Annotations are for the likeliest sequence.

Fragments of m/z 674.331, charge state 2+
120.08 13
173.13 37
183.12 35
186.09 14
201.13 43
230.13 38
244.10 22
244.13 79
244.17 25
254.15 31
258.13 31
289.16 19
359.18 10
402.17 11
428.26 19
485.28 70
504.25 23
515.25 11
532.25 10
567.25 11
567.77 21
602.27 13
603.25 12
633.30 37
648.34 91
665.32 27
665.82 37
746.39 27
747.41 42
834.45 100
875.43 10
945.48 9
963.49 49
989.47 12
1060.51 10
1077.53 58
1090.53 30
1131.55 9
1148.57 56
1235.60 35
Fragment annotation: 289.16 is y2 +NR | 532.25 is y4 +NE | 633.30 is y5 +T | 746.39 is y6 +I | 875.43 is y7 +E | 989.47 is y8 +N | 359.18 is b3 +QFT[-18.0106] | 602.27 is b5 +NE | 258.13 is b2-H2O | 665.32 is prec-H2O 2+ | 665.82 is prec-NH3 2+ | 120.08 is imm F
Candidates: {"QFT[-18.0106]NEITNENR": 0.40}
Measured neutral mass: 1346.647 Da

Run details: Recorded for this sample: material: bacterial cells; medium: meat simulation medium; time: exponential growth phase. The peptides come from proteins digested with trypsin. The peptide ions were fragmented by HCD; the mass spectrometer was Q Exactive HF-X.